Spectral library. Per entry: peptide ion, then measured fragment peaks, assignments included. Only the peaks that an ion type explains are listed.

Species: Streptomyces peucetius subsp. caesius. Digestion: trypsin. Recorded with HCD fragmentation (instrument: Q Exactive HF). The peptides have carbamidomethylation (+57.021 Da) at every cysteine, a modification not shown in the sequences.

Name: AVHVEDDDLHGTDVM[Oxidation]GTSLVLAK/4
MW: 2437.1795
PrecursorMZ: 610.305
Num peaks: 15
201.124 47 y2-NH3
218.150 38 y2
290.161 29 b3-H2O
308.172 100 b3
331.234 36 y3
407.239 23 b4
430.302 25 y4
543.384 21 y5
630.420 40 y6
702.805 76 b13++
752.338 23 b14++
770.474 24 y8-H2O
788.497 40 y8
881.354 32 b8
994.454 20 b9
Chance of being right: 0.99

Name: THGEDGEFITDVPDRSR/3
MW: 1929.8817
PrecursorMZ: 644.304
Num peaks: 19
167.093 42 int. HG-CO
175.119 46 y1
195.088 59 int. HG
209.630 21 y3++
239.114 75 b2
262.151 9 y2
315.671 18 y5++
365.204 100 y6++
418.252 23 y3
603.313 13 y10++
610.617 27 y16+++
613.308 23 y5-NH3
696.353 34 y12++
711.386 13 y6-H2O
712.376 10 y6-NH3
729.402 18 y6
753.864 11 y13++
846.898 67 y15++
928.443 14 y8-NH3
Chance of being right: 0.99